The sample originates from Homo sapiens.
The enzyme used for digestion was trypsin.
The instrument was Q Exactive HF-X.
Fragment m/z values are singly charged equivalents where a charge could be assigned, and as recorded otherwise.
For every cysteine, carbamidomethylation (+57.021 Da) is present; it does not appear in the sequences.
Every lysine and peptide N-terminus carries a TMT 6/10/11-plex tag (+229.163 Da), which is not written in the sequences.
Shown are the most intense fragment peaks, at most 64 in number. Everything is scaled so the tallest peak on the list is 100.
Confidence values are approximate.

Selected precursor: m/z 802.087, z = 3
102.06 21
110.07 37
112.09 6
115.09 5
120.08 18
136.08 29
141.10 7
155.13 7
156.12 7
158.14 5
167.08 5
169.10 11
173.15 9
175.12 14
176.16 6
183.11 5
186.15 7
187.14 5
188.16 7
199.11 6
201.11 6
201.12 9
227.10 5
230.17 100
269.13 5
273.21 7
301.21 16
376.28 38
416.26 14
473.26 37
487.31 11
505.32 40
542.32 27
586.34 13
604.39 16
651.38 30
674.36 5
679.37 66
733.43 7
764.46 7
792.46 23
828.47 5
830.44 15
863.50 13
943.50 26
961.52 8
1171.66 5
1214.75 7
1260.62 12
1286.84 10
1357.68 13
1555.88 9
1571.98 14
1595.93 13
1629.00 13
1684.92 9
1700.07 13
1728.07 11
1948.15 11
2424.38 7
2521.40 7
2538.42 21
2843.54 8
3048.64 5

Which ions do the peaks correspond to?
102.06 imm E, 110.07 imm H, 112.09 imm R-17, 120.08 imm F, 175.12 y1, 230.17 tag ion, 273.21 a1, 301.21 b1, 416.26 y3, 542.32 b4, 651.38 a5, 679.37 b5, 764.46 a6, 792.46 b6, 830.44 y7, 863.50 b7, 1260.62 y11, 1357.68 y12

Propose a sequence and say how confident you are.
1) APSGHLAPSPPAFDGELDLQR | 99%

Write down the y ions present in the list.
y1, y3, y7, y11 and y12.